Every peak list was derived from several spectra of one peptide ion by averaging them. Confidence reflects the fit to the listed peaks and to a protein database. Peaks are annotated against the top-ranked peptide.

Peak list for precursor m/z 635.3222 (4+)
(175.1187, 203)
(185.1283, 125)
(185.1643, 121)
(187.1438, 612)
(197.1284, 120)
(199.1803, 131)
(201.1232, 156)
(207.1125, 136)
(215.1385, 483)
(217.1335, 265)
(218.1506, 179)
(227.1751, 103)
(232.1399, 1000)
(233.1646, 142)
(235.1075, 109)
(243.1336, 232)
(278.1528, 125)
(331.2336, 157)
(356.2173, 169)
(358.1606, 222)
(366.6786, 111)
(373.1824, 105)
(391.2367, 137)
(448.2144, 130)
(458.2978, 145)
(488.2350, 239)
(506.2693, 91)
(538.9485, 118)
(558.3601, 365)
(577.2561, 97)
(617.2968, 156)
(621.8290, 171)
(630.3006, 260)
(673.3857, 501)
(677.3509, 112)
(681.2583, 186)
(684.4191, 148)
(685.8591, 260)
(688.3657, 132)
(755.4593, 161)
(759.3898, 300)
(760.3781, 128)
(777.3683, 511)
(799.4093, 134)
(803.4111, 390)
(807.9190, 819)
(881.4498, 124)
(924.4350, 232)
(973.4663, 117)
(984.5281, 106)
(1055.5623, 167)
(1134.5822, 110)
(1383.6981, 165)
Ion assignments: 175.1187 is y_1 +R, 232.1399 is y_2 +G, 448.2144 is y_4 +TD, 577.2561 is y_5 +E, 973.4663 is y_9, 621.8290 is y_11²⁺ +IR, 685.8591 is y_12²⁺ +Q, 759.3898 is y_13²⁺ +F, 807.9190 is y_14²⁺ +P, 538.9485 is y_14³⁺, 881.4498 is y_15²⁺ +F, 630.3006 is b_6, 777.3683 is b_7 +F, 924.4350 is b_8 +F, 677.3509 is y_12-NH3²⁺, 799.4093 is y_14-NH3²⁺, 373.1824 is internal PFQ
Possible peptides: {"KIGC[+57.0215]NGFFPFQIRPGKNETDGR": 0.99}
Mods: carbamidomethylation on C4
Elemental formula: C112H172N34O32S
Calculated monoisotopic mass: 2537.2598 Da
Explained intensity: 40%
Backbone bonds with an ion: 11 of 21
Protein: Uncharacterized isomerase YddE (yddE, P37757)
Protein positions: 190-211
Order taken from the database: K1-G6, I12-R13, P14-N17, T19-D20

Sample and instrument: Material from Escherichia coli was analysed. Fragmentation: HCD.